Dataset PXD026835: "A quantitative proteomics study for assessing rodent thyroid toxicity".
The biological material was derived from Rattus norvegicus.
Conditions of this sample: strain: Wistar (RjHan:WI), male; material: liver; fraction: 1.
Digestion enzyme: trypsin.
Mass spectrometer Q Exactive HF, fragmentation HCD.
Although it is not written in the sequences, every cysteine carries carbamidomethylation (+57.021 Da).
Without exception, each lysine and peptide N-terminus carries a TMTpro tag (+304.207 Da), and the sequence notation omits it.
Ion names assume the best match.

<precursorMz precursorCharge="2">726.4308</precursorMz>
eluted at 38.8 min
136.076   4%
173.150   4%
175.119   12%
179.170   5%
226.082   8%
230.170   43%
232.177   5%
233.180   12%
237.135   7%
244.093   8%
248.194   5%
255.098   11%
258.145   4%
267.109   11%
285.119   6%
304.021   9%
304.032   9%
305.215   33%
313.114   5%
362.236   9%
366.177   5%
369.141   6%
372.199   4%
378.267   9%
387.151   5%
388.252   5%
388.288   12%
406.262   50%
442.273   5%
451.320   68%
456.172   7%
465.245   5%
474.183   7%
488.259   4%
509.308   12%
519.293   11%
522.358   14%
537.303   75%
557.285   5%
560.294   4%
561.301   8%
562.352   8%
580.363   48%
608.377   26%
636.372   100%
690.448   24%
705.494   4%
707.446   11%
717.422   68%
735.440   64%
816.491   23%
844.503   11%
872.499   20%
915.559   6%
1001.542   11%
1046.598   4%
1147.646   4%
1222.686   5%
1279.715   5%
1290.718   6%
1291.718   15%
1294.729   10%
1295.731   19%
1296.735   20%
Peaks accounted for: 451.320 y1+ +K, 580.363 y2+ +E, 717.422 y3+ +H, 816.491 y4+ +V, 915.559 y5+ +V, 1046.598 y6+ +M, 406.262 b1+ +T, 537.303 b2+ +M, 636.372 b3+ +V, 735.440 b4+ +V, 872.499 b5+ +H, 1001.542 b6+ +E, 562.352 y2-H2O+, 519.293 b2-H2O+, 378.267 a1+, 509.308 a2+, 608.377 a3+, 707.446 a4+, 844.503 a5+, 237.135 int VH, 267.109 int HE, 366.177 int VHE, 465.245 int VVHE, 305.215 cleaved tag
Putative IDs:
1) TMVVHEK	0.99
Modifications: only the fixed ones; Monoisotopic mass: 1450.8463 Da; Precursor mass error: +0.5 ppm; Share of listed intensity explained: 66%; Bond coverage: 6 of 6; Observed mass: 1450.847 Da